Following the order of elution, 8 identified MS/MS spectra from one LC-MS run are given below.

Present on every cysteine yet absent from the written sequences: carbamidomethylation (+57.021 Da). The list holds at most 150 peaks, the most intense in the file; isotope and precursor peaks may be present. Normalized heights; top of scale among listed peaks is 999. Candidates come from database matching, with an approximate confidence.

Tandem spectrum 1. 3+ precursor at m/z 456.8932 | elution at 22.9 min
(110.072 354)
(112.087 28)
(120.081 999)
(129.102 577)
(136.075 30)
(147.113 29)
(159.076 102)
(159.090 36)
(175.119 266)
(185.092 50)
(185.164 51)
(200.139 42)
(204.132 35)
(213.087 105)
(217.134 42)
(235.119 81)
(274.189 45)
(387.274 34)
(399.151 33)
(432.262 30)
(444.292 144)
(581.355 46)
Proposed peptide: FPDADQNHGIVR (prob. 90%)
Modified residues: none | Neutral mass: 1367.658 Da
What each peak is:
- y1, 175.119
- y2, 274.189
- y3, 387.274
- y4, 444.292
- y5, 581.355
- a2, 217.134
- PD-CO internal, 185.092
- PD internal, 213.087
- PDAD internal, 399.151
- H immonium, 110.072
- R-NH3 immonium, 112.087
- F immonium, 120.081

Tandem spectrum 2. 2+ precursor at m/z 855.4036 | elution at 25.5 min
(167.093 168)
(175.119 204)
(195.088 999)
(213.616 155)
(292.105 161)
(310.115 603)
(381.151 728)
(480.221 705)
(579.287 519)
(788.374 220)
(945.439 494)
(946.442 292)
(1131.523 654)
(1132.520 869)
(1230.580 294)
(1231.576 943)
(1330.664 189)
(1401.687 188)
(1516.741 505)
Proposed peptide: GHDAVVWSAGAGGGSPER (prob. 90%)
Modified residues: none | Neutral mass: 1708.793 Da
What each peak is:
- y1, 175.119
- y11, 945.439
- y12, 1131.523
- y13, 1230.580
- b2, 195.088
- b3, 310.115
- b4, 381.151
- b5, 480.221
- b6, 579.287
- b3-H2O, 292.105
- a2, 167.093
- y11 iso1, 946.442
- y12 iso1, 1132.520

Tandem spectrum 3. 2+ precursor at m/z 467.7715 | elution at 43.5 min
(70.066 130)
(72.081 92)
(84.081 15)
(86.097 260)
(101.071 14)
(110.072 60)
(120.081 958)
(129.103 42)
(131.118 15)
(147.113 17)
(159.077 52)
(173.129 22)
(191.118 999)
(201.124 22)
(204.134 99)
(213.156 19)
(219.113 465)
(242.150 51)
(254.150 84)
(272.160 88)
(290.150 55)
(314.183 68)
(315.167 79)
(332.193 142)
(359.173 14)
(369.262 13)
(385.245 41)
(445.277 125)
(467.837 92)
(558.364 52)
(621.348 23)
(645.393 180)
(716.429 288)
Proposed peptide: AFASIIQGK (prob. 99%)
Modified residues: none | Neutral mass: 933.528 Da
What each peak is:
- y1, 147.113
- y2, 204.134
- y3, 332.193
- y4, 445.277
- y5, 558.364
- y6, 645.393
- y7, 716.429
- b2, 219.113
- b3, 290.150
- y1-H2O, 129.103
- y3-H2O, 314.183
- y3-NH3, 315.167
- b4-H2O, 359.173
- a2, 191.118
- AS internal, 159.077
- SI-CO internal, 173.129
- SI internal, 201.124
- IQ internal, 242.150
- ASI-H2O internal, 254.150
- ASI internal, 272.160
- ASII internal, 385.245
- K-NH3 immonium, 84.081
- L/I immonium, 86.097
- Q immonium, 101.071
- F immonium, 120.081

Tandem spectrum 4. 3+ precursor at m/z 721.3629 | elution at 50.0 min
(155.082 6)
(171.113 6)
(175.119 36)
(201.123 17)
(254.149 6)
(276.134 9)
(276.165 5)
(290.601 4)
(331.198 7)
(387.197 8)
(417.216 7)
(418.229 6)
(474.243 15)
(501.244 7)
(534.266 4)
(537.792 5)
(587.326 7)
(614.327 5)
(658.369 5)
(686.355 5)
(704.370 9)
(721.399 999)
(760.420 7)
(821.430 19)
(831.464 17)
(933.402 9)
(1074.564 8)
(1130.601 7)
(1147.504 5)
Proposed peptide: TRQDLGM(ox)DVDALADKVSPSK (prob. 90%)
Modified residues: oxidation on M7 | Neutral mass: 2161.067 Da
What each peak is:
- y3, 331.198
- y4, 418.229
- y7, 760.420
- y8, 831.464
- y11, 1130.601
- b4, 501.244
- b5, 614.327
- b8, 933.402
- b10, 1147.504

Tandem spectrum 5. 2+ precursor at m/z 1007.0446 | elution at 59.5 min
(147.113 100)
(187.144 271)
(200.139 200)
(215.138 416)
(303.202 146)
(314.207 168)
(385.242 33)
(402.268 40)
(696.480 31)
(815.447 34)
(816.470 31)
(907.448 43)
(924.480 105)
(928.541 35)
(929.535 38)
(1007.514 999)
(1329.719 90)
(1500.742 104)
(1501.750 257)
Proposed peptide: TIVAKGDGDEVLANDLVGVK (prob. 90%)
Modified residues: none | Neutral mass: 2012.075 Da
What each peak is:
- y1, 147.113
- y3, 303.202
- y4, 402.268
- y8, 815.447
- y9, 928.541
- y15, 1500.742
- b2, 215.138
- b3, 314.207
- b4, 385.242
- a2, 187.144
- AK internal, 200.139

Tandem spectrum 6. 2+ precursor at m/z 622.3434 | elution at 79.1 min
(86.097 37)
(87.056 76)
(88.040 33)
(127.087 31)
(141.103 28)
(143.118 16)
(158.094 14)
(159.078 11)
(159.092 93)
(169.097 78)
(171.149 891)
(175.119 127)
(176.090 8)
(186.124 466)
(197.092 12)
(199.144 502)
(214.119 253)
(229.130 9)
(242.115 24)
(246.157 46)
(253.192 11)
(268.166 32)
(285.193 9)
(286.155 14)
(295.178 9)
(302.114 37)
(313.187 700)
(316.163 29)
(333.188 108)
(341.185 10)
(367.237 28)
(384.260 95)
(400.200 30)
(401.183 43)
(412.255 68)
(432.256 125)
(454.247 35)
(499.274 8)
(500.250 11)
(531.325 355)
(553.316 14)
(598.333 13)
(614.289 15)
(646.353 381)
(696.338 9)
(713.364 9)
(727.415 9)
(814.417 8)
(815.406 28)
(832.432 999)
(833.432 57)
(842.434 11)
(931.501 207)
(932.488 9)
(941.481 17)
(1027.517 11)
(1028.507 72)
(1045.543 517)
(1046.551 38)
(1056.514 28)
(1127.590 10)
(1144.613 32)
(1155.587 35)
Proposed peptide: VVNVWDVVSAR (prob. 99%)
Modified residues: none | Neutral mass: 1242.672 Da
What each peak is:
- y1, 175.119
- y2, 246.157
- y3, 333.188
- y4, 432.256
- y5, 531.325
- y6, 646.353
- y7, 832.432
- y8, 931.501
- y9, 1045.543
- y10, 1144.613
- b2, 199.144
- b3, 313.187
- b4, 412.255
- b5, 598.333
- b6, 713.364
- y1-NH3, 158.094
- y2-NH3, 229.130
- y3-NH3, 316.163
- y7-H2O, 814.417
- y7-NH3, 815.406
- y9-NH3, 1028.507
- y10-NH3, 1127.590
- b3-H2O, 295.178
- b6-NH3, 696.338
- a2, 171.149
- a3, 285.193
- a4, 384.260
- SA internal, 159.078
- VN-CO internal, 186.124
- VN internal, 214.119
- VW internal, 286.155
- WD internal, 302.114
- NVW internal, 400.200
- VWD internal, 401.183
- VWDV internal, 500.250
- N immonium, 87.056
- D immonium, 88.040
- W immonium, 159.092
- y7 iso1, 833.432
- y9 iso1, 1046.551

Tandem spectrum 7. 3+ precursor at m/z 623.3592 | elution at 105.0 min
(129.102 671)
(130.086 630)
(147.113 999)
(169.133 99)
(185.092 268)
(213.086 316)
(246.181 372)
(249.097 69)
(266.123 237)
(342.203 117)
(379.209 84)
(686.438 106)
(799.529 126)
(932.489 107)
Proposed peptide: DPVHQIIEHIDLLVVK (prob. 90%)
Modified residues: none | Neutral mass: 1867.056 Da
What each peak is:
- y1, 147.113
- y2, 246.181
- y6, 686.438
- y7, 799.529
- b2, 213.086
- b8, 932.489
- y1-H2O, 129.102
- y1-NH3, 130.086
- a2, 185.092
- HQ internal, 266.123
- IDL internal, 342.203
- HQI internal, 379.209

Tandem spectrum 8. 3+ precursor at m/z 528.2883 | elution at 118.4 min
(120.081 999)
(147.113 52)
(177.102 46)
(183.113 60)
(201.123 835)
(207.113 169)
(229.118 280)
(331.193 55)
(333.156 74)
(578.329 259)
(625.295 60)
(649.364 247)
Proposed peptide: DLLSTGLSFAGFQVK (prob. 90%)
Modified residues: none | Neutral mass: 1581.843 Da
What each peak is:
- y1, 147.113
- y5, 578.329
- y6, 649.364
- b2, 229.118
- a2, 201.123
- GFQ internal, 333.156
- F immonium, 120.081

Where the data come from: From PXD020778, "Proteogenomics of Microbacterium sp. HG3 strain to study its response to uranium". The sample was obtained from Microbacterium sp. Experimental condition: strain: HG3. The protease here was trypsin. The instrument in this experiment was Q Exactive HF.